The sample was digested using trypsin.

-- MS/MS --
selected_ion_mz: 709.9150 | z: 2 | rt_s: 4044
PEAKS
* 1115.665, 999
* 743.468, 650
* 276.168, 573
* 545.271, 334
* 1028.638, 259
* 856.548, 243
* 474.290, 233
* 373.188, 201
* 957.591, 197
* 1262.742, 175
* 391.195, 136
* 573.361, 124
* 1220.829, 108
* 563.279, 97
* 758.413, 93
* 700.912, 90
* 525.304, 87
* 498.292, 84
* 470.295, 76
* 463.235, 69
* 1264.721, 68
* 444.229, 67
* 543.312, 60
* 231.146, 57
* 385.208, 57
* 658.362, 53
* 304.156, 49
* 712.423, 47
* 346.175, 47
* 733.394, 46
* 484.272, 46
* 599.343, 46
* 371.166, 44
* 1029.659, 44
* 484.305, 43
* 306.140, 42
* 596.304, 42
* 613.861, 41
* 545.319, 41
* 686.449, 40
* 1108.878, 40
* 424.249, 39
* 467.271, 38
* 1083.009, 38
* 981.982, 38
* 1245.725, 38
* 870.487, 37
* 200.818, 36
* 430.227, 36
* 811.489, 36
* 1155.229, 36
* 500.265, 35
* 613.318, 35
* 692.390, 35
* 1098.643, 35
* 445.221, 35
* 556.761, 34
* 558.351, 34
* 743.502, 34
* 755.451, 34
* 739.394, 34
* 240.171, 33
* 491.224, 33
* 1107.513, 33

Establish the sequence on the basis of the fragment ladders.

The precursor m/z of 709.9150 at charge 2+ translates to a neutral mass of 1417.815 Da.

Series: y; read from: C-terminus; start: water plus a proton (19.018):
y 474.290: +455.272 = a stretch that the mass alone does not identify
y 573.361: +99.071 = V
y 686.449: +113.088 = L/I
y 743.468: +57.019 = G
y 856.548: +113.080 = L/I
y 957.591: +101.043 = T
y 1028.638: +71.047 = A
y 1115.665: +87.027 = S
y 1262.742: +147.077 = F
Last y -> MH+ (whole peptide): 156.08 = V with the terminal +57.02

For the b series, read from the N-terminus and start from a proton (1.007):
b 391.195: +390.188 = a stretch that the mass alone does not identify
b 563.279: +172.084 = possibly A + T
b 733.394: +170.115 = possibly A + V, or G + L/I

Reading, N- to C-terminus: (cam)-VFSATLGLV[455.272 Da] (unresolved stretches are given as masses). Read L as L or I.

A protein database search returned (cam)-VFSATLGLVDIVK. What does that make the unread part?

DIVK weighs 455.274, for the gap of 455.272.
Total: 1417.818 Da calculated, 1417.815 Da from the precursor.

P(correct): 0.85
Assignments: y11 = 1115.665 | y7 = 743.468 | a2 = 276.168 | b5-H2O = 545.271 | y10 = 1028.638 | y8 = 856.548 | y4 = 474.290 | b3-H2O = 373.188 | y9 = 957.591 | y12 = 1262.742 | b3 = 391.195 | y5 = 573.361 | b5 = 563.279 | parent-H2O^2+ = 700.912 | y9-H2O^2+ = 470.295 | b4-H2O = 444.229 | int(GLVD) = 385.208 | b6-H2O = 658.362 | b7 = 733.394 | y6 = 686.449 | y12-NH3 = 1245.725 | y11-NH3 = 1098.643